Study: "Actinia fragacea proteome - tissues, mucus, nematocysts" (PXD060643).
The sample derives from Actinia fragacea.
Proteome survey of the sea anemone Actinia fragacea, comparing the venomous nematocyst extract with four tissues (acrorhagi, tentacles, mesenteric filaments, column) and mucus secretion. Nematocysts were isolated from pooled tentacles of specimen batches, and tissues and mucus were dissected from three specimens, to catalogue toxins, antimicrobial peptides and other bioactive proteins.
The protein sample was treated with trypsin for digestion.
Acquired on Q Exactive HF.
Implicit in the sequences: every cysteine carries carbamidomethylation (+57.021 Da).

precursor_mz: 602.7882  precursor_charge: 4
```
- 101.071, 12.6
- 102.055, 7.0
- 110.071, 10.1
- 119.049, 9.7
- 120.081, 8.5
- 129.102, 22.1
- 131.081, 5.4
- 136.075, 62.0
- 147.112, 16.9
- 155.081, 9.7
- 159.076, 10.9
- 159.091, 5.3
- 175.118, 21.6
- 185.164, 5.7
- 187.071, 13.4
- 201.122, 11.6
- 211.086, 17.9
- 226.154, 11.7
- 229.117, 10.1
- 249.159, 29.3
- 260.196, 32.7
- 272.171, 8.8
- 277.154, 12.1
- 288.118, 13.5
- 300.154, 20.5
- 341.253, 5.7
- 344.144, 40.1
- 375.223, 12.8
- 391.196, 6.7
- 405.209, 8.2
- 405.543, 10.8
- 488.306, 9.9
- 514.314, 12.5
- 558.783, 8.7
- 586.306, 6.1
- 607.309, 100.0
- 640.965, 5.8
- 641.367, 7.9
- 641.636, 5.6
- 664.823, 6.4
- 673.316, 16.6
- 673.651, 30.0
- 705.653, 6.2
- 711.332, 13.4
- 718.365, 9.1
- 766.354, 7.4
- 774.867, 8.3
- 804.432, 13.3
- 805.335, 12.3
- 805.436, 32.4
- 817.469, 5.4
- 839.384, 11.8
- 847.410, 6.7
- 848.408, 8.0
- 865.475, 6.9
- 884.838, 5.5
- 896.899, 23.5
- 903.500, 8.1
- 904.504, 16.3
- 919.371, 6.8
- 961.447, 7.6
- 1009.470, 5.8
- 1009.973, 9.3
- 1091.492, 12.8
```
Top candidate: LYNPKDEGYDPVERDEEIAR
Probability correct: 99%
Other contenders: none close
Modified residues: none; Chemical formula: C104H158N28O38; Theoretical neutral mass: 2407.1292 Da; Precursor error: -2.3 ppm; Matched intensity: 43%; Bonds covered: 9 of 19; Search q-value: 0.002; From protein: Nucleobindin-2-like (LOC116300255, A0A6P8IEY0); Precursor neutral mass: 2407.124 Da
Peaks accounted for: y10²⁺ = 607.309, immonium Y = 136.075, y17³⁺ isotope = 673.651, a2 = 249.159, y15²⁺ = 896.899, y1 = 175.118, y17³⁺ = 673.316, y18³⁺ = 711.332, b2 = 277.154, y14²⁺ = 839.384, y10³⁺ isotope = 405.543, y17²⁺ isotope = 1009.973, y9²⁺ = 558.783, y13²⁺ = 774.867, y10³⁺ = 405.209, y13-NH3²⁺ = 766.354, immonium E = 102.055, b3 = 391.196, y11²⁺ = 664.823, y17²⁺ = 1009.470